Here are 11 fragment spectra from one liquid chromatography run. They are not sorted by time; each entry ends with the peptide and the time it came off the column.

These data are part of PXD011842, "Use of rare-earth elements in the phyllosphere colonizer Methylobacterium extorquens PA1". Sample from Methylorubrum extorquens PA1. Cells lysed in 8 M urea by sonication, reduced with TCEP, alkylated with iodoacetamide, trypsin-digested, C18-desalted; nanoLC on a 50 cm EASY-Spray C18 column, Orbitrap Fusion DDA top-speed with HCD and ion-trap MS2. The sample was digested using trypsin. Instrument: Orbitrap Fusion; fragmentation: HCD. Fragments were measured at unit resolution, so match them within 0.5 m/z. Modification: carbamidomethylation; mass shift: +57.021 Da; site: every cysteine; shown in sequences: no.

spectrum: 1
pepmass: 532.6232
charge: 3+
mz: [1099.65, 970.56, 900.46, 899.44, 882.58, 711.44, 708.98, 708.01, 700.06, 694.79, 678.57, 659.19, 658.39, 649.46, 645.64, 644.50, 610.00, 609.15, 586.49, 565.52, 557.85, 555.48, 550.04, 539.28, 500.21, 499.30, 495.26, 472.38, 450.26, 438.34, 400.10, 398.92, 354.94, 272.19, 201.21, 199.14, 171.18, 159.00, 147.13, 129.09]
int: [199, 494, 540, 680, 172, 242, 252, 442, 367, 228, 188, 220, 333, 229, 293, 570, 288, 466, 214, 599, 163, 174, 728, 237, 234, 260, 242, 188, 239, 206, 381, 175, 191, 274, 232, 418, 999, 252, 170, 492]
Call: VVWLKAPTDDAGAPR 99%
Peak identities: immonium W 159.00, a2 171.18, b2 199.14, y2 272.19, y4 400.10, y9^2 450.26, y11^2 550.04, y6 586.49, b14^2 711.44, y9 899.44, y10 970.56
RT: 48.5 min

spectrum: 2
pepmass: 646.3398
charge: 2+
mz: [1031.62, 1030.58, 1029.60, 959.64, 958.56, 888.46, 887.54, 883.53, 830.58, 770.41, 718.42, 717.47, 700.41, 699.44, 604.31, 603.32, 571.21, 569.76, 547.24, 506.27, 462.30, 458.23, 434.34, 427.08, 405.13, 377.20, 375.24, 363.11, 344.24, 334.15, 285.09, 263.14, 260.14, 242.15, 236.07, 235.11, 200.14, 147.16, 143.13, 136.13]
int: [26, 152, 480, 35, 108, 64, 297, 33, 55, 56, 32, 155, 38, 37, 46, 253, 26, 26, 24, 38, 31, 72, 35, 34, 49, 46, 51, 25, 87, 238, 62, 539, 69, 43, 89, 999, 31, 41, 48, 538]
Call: YVAAGINPMDLK 99%
Peak identities: y1 147.16, a2 235.11, y2-H2O 242.15, y2 260.14, b2 263.14, b3 334.15, y3 375.24, a4 377.20, b4 405.13, a5 434.34, b5 462.30, y4 506.27, y5 603.32, y5 isotope 604.31, y6-H2O 699.44, y6-NH3 700.41, y6 717.47, y6 isotope 718.42, y7 830.58, y8 887.54, y8 isotope 888.46, y9 958.56, y9 isotope 959.64, y10 1029.60, y10 isotope 1030.58
RT: 61.1 min

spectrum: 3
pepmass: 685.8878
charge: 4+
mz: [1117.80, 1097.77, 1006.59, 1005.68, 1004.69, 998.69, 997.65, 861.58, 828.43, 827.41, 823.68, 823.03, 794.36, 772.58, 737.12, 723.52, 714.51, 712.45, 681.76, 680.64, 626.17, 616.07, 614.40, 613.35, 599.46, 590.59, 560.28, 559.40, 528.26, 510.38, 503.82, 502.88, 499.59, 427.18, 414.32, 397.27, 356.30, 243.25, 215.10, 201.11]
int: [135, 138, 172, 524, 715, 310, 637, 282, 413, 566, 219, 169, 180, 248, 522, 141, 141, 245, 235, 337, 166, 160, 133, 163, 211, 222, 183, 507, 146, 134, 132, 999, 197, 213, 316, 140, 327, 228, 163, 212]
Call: RLDDLVDLGVTAIELLPLADFKGTR 99%
Peak identities: b7^2 414.32, b9^2 499.59, y9^2 502.88, y10^2 559.40, b11^2 599.46, b5 613.35, y11^2 616.07, b12-H2O^2 626.17, y12^2 680.64, b6 712.45, y6 723.52, y13^2 737.12, y14^2 772.58, y7 794.36, y15^2 823.03, b7 827.41, b9 997.65, b9 isotope 998.69, y9 1004.69, y9 isotope 1005.68, y10 1117.80
RT: 108.5 min

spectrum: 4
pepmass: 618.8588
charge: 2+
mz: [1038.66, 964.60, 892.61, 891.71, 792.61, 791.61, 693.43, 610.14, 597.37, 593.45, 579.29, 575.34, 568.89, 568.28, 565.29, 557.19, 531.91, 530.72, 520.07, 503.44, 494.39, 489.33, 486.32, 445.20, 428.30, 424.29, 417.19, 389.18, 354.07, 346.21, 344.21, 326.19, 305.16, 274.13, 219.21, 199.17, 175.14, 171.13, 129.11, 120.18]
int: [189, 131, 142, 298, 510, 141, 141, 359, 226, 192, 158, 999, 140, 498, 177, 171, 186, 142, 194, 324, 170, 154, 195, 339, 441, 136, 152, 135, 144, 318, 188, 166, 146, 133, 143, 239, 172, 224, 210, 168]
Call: TPFVVKHPVGVG 99%
Peak identities: immonium F 120.18, a2 171.13, y2 175.14, b2 199.17, b3 346.21, y5 428.30, b4 445.20, b9^2 503.44, y10^2 520.07, b10^2 531.91, y6 565.29, y11^2 568.28, parent-H2O^2 610.14, y7 693.43, y8 792.61, y9 891.71, y9 isotope 892.61, y10 1038.66
RT: 36.6 min

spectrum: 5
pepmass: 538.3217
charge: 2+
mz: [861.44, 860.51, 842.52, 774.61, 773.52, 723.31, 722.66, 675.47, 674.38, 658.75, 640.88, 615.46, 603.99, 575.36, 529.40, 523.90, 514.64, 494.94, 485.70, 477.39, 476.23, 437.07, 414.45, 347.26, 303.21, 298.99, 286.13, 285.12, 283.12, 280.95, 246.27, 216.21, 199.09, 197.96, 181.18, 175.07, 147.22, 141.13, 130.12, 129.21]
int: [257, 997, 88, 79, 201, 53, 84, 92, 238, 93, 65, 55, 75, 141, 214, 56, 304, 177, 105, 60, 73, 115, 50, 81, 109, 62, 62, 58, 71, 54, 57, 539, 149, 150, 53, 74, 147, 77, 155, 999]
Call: SKSVVVETVK 99%
Peak identities: y1-H2O 129.21, y1 147.22, b2 216.21, y2 246.27, b3-H2O 285.12, b3-NH3 286.13, b3 303.21, y3 347.26, y4 476.23, y9^2 494.94, parent-H2O^2 529.40, y5 575.36, y6 674.38, y6 isotope 675.47, y7 773.52, y7 isotope 774.61, y8-H2O 842.52, y8 860.51, y8 isotope 861.44
RT: 14.7 min

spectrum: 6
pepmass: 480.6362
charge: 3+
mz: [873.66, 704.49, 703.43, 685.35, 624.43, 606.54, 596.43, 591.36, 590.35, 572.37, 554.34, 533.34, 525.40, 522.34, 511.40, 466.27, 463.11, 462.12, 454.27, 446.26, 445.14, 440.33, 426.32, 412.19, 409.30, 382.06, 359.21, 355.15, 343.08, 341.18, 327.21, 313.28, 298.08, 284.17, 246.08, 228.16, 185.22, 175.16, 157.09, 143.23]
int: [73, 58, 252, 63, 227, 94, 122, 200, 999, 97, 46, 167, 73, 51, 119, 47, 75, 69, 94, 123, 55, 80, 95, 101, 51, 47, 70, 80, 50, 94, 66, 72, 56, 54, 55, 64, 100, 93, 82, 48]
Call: LAIVGLGLIGSSIAR 99%
Peak identities: y1-H2O or a2 157.09, y1 175.16, b2 185.22, y2-H2O 228.16, y2 246.08, b3 298.08, y3-H2O 341.18, y3 359.21, y4 446.26, b5 or b10^2 454.27, y11^2 522.34, y5 533.34, y6 590.35, y6 isotope 591.36, b7 624.43, y7 703.43, y7 isotope 704.49, y9 873.66
RT: 91.0 min

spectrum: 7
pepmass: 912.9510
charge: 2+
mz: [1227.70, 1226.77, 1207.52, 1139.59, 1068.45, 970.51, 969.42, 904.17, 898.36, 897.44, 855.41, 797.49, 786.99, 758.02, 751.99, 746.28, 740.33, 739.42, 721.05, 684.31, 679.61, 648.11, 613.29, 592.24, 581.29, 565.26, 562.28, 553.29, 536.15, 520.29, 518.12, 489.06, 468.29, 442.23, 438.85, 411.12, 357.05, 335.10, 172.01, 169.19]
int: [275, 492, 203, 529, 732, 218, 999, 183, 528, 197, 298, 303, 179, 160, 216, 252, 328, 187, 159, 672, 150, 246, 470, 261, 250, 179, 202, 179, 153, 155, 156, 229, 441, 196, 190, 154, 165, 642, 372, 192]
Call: GNVNTLSAVATLAYDCR 99%
Peak identities: b2 172.01, y2 335.10, a4 357.05, b5-H2O 468.29, b6-H2O 581.29, y4 613.29, y5 684.31, y13^2 721.05, b8-H2O 739.42, b8-NH3 740.33, y6 797.49, y7 898.36, parent-H2O^2 904.17, y8 969.42, y8 isotope 970.51, y9 1068.45, y10 1139.59, y11 1226.77, y11 isotope 1227.70
RT: 73.7 min

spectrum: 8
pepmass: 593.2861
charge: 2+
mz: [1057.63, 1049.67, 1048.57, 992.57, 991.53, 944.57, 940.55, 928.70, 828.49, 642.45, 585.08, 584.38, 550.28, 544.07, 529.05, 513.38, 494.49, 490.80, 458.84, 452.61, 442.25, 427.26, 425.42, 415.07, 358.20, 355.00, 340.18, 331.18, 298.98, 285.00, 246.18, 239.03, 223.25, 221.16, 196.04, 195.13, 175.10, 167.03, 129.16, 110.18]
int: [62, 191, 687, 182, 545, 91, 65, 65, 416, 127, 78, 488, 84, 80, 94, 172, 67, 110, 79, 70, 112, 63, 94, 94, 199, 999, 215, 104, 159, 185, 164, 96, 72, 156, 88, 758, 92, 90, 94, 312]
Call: HGYGEEAPGIR 99%
Peak identities: a2 167.03, y1 175.10, b2 195.13, b3-H2O 340.18, b3 358.20, b4 or y8^2 415.07, y4 442.25, y5 513.38, parent-H2O^2 584.38, parent-NH3^2 585.08, y6 642.45, y8 828.49, y9 991.53, y9 isotope 992.57, y10 1048.57, y10 isotope 1049.67
RT: 21.8 min

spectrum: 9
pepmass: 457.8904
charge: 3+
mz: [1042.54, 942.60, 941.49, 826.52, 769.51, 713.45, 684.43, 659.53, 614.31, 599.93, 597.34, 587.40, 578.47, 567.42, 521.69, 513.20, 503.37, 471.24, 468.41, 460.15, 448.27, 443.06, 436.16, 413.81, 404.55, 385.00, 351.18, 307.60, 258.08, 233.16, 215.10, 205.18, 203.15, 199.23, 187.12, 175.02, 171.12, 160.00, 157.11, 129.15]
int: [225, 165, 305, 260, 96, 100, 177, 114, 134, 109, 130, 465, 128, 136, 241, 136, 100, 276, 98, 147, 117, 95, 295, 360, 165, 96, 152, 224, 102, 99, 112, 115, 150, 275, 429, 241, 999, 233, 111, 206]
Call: VVMTDGSDYKTR 99%
Peak identities: a2 171.12, b2 199.23, y7^2 413.81, y8^2 471.24, y9^2 521.69, y4 567.42, y10-H2O^2 578.47, y10^2 587.40, y6 769.51, y7 826.52, y8 941.49, y8 isotope 942.60, y9 1042.54
RT: 22.0 min

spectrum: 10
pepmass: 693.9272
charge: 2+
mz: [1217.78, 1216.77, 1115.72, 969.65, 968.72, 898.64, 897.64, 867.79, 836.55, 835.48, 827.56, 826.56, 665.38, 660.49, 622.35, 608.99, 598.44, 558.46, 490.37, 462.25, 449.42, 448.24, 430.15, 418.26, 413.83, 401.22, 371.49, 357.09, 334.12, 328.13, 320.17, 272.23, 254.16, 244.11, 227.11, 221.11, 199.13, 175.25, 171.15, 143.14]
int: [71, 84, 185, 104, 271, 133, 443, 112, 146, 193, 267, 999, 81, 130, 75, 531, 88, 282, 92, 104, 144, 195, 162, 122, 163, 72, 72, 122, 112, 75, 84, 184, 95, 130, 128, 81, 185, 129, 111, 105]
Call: GITFAAPLKVTLR 99%
Peak identities: a2 143.14, b2 171.15, y1 175.25, a3 244.11, b3-H2O 254.16, b3 272.23, b4-H2O 401.22, y7^2 413.83, a5 462.25, b5 490.37, y10^2 558.46, y5-H2O 598.44, y11^2 608.99, y12^2 665.38, y7 826.56, y7 isotope 827.56, y8 897.64, y8 isotope 898.64, y9 968.72, y9 isotope 969.65, y10 1115.72, y11 1216.77, y11 isotope 1217.78
RT: 65.2 min

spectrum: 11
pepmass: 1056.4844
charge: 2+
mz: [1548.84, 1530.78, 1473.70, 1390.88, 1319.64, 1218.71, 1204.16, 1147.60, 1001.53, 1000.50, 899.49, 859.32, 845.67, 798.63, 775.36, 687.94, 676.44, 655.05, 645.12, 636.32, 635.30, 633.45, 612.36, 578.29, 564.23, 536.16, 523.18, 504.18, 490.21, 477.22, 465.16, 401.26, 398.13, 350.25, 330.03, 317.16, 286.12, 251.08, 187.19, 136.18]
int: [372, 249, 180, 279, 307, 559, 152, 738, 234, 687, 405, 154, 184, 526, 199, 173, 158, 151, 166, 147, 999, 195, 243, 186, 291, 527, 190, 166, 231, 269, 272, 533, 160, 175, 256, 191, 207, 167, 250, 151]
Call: ADVDYGTATAFTTYGTCGIK 99%
Peak identities: immonium Y 136.18, b2 187.19, b3 286.12, y3 317.16, b4 401.26, y4 477.22, a5 536.16, b5 564.23, y5 578.29, y6 635.30, y6 isotope 636.32, b8-H2O 775.36, y7 798.63, y8 899.49, y9 1000.50, y9 isotope 1001.53, y10 1147.60, y11 1218.71, y12 1319.64, y13 1390.88, y14-H2O 1473.70, y15-H2O 1530.78, y15 1548.84
RT: 69.5 min